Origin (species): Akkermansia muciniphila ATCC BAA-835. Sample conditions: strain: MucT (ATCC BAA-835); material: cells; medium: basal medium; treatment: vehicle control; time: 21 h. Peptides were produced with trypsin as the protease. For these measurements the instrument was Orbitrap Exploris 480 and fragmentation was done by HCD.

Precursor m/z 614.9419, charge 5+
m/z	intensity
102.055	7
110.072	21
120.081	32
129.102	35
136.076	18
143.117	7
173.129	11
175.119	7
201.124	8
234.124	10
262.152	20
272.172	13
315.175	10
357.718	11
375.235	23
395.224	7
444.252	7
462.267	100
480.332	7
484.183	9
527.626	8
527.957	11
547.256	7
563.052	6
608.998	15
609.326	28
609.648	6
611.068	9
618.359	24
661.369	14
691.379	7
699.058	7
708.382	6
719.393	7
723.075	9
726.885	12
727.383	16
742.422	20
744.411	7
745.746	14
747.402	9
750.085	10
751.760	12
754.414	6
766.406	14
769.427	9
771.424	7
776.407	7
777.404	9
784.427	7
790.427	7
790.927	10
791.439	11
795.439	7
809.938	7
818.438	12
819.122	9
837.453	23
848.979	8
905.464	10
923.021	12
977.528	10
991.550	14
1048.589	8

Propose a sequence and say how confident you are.
FDLRPIPSEIIAEHLLHIASAEGVSLSR - almost certain, 99%

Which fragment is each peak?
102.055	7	E immonium
110.072	21	H immonium
120.081	32	F immonium
129.102	35	unknown
136.076	18	unknown
143.117	7	unknown
173.129	11	internal SL-CO
175.119	7	y1
201.124	8	internal SL
234.124	10	unknown
262.152	20	y2
272.172	13	unknown
315.175	10	b5 2+
357.718	11	unknown
375.235	23	y3
395.224	7	unknown
444.252	7	y4-H2O
462.267	100	y4
480.332	7	internal LRPI
484.183	9	unknown
527.626	8	unknown
527.957	11	unknown
547.256	7	unknown
563.052	6	unknown
608.998	15	unknown
609.326	28	unknown
609.648	6	unknown
611.068	9	unknown
618.359	24	y6
661.369	14	b17 3+
691.379	7	unknown
699.058	7	b18 3+
708.382	6	unknown
719.393	7	unknown
723.075	9	unknown
726.885	12	unknown
727.383	16	unknown
742.422	20	b6
744.411	7	unknown
745.746	14	unknown
747.402	9	y7
750.085	10	unknown
751.760	12	b20 3+
754.414	6	unknown
766.406	14	unknown
769.427	9	unknown
771.424	7	unknown
776.407	7	unknown
777.404	9	unknown
784.427	7	unknown
790.427	7	unknown
790.927	10	unknown
791.439	11	unknown
795.439	7	y15 2+
809.938	7	b14 2+
818.438	12	y8
819.122	9	unknown
837.453	23	b23 3+
848.979	8	unknown
905.464	10	y9
923.021	12	b16 2+
977.528	10	unknown
991.550	14	b17 2+
1048.589	8	unknown

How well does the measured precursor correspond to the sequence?
Using the theoretical m/z of 614.9395, one obtains an error of +3.9 ppm.

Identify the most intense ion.
m/z 462.267 is assigned as y4, that is, the last 4 residues (SLSR), charge 1+.

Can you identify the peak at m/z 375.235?
The signal at m/z 375.235 is annotated y3: the last 3 residues (LSR), charge 1+.